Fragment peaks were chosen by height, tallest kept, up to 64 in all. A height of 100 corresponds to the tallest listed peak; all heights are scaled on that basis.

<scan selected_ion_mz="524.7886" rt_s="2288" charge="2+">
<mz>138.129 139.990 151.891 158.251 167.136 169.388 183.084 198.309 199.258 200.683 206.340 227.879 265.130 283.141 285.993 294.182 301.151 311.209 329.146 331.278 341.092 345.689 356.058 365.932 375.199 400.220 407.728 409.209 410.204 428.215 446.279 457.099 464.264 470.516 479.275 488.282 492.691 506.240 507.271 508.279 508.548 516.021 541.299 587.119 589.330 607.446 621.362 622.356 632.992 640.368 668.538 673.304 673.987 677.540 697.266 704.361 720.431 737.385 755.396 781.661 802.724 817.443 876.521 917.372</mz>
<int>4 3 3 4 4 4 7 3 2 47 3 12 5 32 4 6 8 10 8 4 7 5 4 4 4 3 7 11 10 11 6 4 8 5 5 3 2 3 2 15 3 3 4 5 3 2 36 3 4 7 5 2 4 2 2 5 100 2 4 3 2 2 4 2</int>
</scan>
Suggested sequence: GN(deam)GVVIVDFK
How sure: secure, 99%
Modifications: deamidation on N2; Formula: C48H77N11O15; Theoretical neutral mass: 1047.5601 Da; Matched intensity: 46%; Bonds covered: 6 of 9; Neutral mass: 1047.563 Da
Ion assignments: 294.182 (y2), 301.151 (a4), 329.146 (b4), 400.220 (a5), 409.209 (y3), 410.204 (b5-H2O), 428.215 (b5), 508.279 (y4), 541.299 (b6), 621.362 (y5), 622.356 (b7-H2O), 640.368 (b7), 720.431 (y6), 737.385 (b8-H2O), 755.396 (b8), 876.521 (y8)

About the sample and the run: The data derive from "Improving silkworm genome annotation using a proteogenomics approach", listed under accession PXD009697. Organism(s): Bombyx mori. Digestion enzyme: trypsin. Spectra were acquired on LTQ Orbitrap.